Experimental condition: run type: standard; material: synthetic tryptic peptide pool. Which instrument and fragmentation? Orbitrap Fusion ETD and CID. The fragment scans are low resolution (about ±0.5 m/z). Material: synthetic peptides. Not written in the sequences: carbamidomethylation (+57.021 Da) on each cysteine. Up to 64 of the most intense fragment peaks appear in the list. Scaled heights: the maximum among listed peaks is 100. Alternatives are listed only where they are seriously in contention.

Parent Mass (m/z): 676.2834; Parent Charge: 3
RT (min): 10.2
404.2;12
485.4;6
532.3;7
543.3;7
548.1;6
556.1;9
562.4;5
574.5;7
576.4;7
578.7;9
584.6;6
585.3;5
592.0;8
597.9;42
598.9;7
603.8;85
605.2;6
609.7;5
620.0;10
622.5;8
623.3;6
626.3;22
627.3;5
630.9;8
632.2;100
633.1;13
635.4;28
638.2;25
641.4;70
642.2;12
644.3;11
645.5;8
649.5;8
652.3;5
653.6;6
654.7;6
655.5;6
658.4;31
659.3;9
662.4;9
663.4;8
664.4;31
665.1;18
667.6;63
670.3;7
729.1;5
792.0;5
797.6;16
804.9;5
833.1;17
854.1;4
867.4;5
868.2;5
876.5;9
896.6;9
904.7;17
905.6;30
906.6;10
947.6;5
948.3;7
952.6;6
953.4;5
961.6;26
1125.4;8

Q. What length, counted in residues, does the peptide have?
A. Its length is 19 residues.

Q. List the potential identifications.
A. DTSDKDGNHDNQEHASGIS
Estimated probability: 99%

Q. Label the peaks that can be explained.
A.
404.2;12 [?]
485.4;6 [?]
532.3;7 [?]
543.3;7 [b10++]
548.1;6 [?]
556.1;9 [?]
562.4;5 [?]
574.5;7 [?]
576.4;7 [?]
578.7;9 [?]
584.6;6 [?]
585.3;5 [?]
592.0;8 [?]
597.9;42 [y11++]
598.9;7 [?]
603.8;85 [b17+++]
605.2;6 [?]
609.7;5 [?]
620.0;10 [?]
622.5;8 [?]
623.3;6 [?]
626.3;22 [?]
627.3;5 [?]
630.9;8 [?]
632.2;100 [?]
633.1;13 [?]
635.4;28 [?]
638.2;25 [y18+++]
641.4;70 [b18+++]
642.2;12 [?]
644.3;11 [b6-H2O]
645.5;8 [?]
649.5;8 [?]
652.3;5 [?]
653.6;6 [?]
654.7;6 [?]
655.5;6 [?]
658.4;31 [?]
659.3;9 [?]
662.4;9 [b6]
663.4;8 [?]
664.4;31 [b12++]
665.1;18 [?]
667.6;63 [?]
670.3;7 [?]
729.1;5 [?]
792.0;5 [?]
797.6;16 [b14++]
804.9;5 [y15++]
833.1;17 [b15++ or b8]
854.1;4 [?]
867.4;5 [?]
868.2;5 [?]
876.5;9 [b16++]
896.6;9 [?]
904.7;17 [b17++]
905.6;30 [?]
906.6;10 [?]
947.6;5 [?]
948.3;7 [?]
952.6;6 [?]
953.4;5 [?]
961.6;26 [b18++]
1125.4;8 [?]

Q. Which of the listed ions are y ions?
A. y11, y15 and y18.

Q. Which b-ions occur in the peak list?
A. b6, b10, b12, b14, b16, b17 and b18.

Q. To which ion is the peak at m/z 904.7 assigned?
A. The m/z 904.7 peak is b17++, meaning the first 17 residues (DTSDKDGNHDNQEHASG), charge 2+.